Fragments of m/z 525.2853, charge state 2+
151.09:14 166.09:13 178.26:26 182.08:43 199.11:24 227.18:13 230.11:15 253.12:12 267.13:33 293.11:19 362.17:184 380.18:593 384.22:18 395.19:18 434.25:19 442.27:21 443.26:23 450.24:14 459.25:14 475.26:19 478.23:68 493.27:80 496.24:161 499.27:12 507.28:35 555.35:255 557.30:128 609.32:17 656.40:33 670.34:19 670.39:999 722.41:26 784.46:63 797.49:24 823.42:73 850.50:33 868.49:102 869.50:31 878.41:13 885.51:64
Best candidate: SRDVVLPTY
Estimated confidence: low
Alternative assignments: RTLGEIPTY, very low
Measured neutral mass: 1048.556 Da
Annotated peaks, assuming the first:
182.08 y1
199.11 int. PT
362.17 y3-H2O
380.18 y3
384.22 b7 2+
475.26 y4-H2O
493.27 y4
557.30 b5
670.39 b6
868.49 b8
Likely also present: AEKLITQTF, 2+, precursor 525.80. Ions: y1 166.09, y2 267.13, y3 395.19, b4 442.27, y4 496.24, b5 555.35, y5 609.32, b6 656.40, y6 722.41, b7 784.46, y7 850.50, b8 885.51

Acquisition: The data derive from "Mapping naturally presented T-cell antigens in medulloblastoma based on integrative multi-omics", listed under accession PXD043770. Origin (species): Homo sapiens. Sample conditions: material: brain tumor tissue; clinical group: medulloblastoma; extract: HLA class I immunoprecipitation (W6/32). Protease treatment was omitted before the peptides were measured. Fragmentation was carried out by CID, with Orbitrap Fusion Lumos as the instrument.